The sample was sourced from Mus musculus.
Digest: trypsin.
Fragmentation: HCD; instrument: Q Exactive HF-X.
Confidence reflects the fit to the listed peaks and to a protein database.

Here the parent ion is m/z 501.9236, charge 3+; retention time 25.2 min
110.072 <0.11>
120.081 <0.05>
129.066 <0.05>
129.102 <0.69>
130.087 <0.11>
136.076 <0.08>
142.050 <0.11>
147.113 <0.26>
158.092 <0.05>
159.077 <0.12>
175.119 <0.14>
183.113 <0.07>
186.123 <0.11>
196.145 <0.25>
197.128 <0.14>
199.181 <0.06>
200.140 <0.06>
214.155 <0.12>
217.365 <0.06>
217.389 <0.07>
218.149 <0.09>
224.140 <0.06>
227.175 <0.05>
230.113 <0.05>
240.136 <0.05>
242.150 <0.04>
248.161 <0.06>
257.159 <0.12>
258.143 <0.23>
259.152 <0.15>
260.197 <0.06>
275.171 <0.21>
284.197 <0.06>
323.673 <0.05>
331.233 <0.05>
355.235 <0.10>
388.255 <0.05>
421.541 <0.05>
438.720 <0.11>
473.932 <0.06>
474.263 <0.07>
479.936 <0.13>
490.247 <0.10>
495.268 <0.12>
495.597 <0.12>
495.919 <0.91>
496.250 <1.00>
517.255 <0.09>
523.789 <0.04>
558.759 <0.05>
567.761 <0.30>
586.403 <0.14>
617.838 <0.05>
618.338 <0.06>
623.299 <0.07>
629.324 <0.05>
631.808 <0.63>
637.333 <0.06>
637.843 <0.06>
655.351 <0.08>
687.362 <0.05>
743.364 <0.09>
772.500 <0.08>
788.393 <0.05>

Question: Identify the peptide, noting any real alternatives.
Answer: QIKEETEEWRR
How sure: almost certain

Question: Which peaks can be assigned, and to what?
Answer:
- 175.119: y1
- 259.152: y3(2+)
- 323.673: y4(2+)
- 438.720: y6(2+)
- 567.761: y8(2+)
- 631.808: y9(2+)
- 421.541: y9(3+)
- 242.150: b2
- 158.092: y1-17
- 558.759: y8-18(2+)
- 623.299: y9-17(2+)
- 224.140: b2-18
- 214.155: a2
- 495.919: precursor-18(3+)
- 496.250: precursor-17(3+)
- 240.136: int(KE-18)
- 258.143: int(KE)